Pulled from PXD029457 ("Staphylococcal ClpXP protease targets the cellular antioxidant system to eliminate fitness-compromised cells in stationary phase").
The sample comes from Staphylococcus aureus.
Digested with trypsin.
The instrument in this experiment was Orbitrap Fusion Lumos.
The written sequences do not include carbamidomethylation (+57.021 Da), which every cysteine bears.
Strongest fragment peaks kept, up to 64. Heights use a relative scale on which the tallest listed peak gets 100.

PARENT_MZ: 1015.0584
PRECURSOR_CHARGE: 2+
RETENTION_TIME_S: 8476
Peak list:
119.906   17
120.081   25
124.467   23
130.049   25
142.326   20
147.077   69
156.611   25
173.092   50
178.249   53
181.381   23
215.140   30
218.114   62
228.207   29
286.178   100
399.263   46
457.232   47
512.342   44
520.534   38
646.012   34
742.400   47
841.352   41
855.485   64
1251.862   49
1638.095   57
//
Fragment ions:
130.049,y1-NH3
147.077,y1
173.092,b2
215.140,internal TI
218.114,y2
286.178,b3
399.263,b4
457.232,internal IIDD
512.342,b5
742.400,b7
855.485,b8
Proposed peptide: TAIIIDDIIDTAGTITLAAQ
Conf.: 90%
Also possible: -
PTMs: none; Precursor error: +1.6 ppm; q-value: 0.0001; Observed mass: 2028.102 Da